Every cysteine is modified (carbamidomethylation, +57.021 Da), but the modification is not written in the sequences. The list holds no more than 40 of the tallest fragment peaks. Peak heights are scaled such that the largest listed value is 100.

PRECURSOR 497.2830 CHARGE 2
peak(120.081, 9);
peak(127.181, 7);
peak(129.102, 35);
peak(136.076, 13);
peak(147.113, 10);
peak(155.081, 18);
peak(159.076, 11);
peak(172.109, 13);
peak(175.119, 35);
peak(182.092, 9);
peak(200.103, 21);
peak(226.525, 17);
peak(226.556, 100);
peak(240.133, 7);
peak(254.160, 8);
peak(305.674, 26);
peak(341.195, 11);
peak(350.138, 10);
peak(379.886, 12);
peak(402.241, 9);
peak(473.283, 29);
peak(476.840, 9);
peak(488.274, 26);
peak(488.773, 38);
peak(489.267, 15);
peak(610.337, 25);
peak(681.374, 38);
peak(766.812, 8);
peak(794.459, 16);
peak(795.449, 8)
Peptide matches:
1) QALAHAGVAR	very high
Modifications: none; Monoisotopic mass: 992.5516 Da; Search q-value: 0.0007; Precursor neutral mass: 992.551 Da; Stretches of unproven order: Q1-A2, G7-A9
Ion assignments: 172.109 -> a2, 175.119 -> y1, 182.092 -> b2-H2O, 200.103 -> b2, 305.674 -> y6++, 341.195 -> y7++, 402.241 -> y4, 473.283 -> y5, 488.274 -> precursor-H2O++, 488.773 -> precursor-NH3++, 610.337 -> y6, 681.374 -> y7, 794.459 -> y8

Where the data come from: The sample: material: tomb wall material. Proteolysis: trypsin. Run on Orbitrap Exploris 480, fragmented with HCD.